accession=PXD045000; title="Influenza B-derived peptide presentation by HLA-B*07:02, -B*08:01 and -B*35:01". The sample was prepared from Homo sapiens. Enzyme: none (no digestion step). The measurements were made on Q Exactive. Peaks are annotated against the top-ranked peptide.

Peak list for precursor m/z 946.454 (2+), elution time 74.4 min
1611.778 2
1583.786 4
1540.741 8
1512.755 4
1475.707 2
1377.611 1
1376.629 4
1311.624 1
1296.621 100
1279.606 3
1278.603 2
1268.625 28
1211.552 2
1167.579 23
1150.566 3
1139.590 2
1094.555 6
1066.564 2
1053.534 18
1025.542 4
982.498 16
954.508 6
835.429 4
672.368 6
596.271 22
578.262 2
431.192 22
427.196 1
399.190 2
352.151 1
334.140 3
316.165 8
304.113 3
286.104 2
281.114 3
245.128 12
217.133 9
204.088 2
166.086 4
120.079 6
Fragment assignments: Imm-F at 120.079; y1 at 166.086; int. PF-CO at 217.133; int. PF at 245.128; y2 at 281.114; b3-H2O at 286.104; b3 at 304.113; int. PFA at 316.165; y3-H2O at 334.140; y3 at 352.151; b4-H2O at 399.190; int. PFAD at 431.192; y5-H2O at 578.262; y5 at 596.271; b6 at 672.368; b7 at 835.429; a8 at 954.508; b8 at 982.498; a9 at 1025.542; b9 at 1053.534; a10 at 1139.590; b10 at 1167.579; a11 at 1268.625; b11-H2O at 1278.603; b11-NH3 at 1279.606; b11 at 1296.621; y11 at 1376.629; y12 at 1475.707; a13 at 1512.755; b13 at 1540.741; a14 at 1583.786; b14 at 1611.778
Candidate sequences:
* SDTLVRYFANEPFADF - 99%
Chemical formula: C88H122N20O27
Calculated monoisotopic mass: 1890.8788 Da
Matched intensity: 95%
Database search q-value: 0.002
Organism: Homo sapiens
Residues whose order the peaks leave open: S1-T3, P12-F13